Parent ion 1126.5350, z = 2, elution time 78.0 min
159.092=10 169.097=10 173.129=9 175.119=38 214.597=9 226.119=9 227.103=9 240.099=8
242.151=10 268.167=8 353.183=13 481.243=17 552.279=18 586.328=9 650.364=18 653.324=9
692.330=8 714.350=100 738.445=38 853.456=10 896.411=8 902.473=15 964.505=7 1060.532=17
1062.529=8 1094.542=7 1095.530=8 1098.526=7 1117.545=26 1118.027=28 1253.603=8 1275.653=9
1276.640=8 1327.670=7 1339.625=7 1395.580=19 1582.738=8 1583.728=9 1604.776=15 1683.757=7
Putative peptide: (pyro)-QQLQATGDASESAEDIFFRR, probability 99%
Modifications: cyclisation to pyroglutamate on the N-terminus
Formula: C96H146N28O35
Error: +2.2 ppm
Intensity explained: 54%
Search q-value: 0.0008
Protein match: Splicing factor Cactin (Cactin, Q9CS00)
Organism: Mus musculus
Annotation: 175.119 = y1, 240.099 = b2, 242.151 = QL internal, 353.183 = b3, 481.243 = b4, 552.279 = b5, 653.324 = b6, 692.330 = b7-H2O, 714.350 = y12++, 738.445 = y5, 896.411 = b9, 964.505 = y7-H2O, 1118.027 = prec-NH3++, 1339.625 = y11-NH3, 1683.757 = y15-NH3

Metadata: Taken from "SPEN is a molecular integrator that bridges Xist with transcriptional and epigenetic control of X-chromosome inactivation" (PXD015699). Organism: Mus musculus. The sample: material: nuclear extract; extract: GFP-trap immunoprecipitate. The sample was digested using trypsin. Acquisition details: instrument Q Exactive HF-X, fragmentation HCD.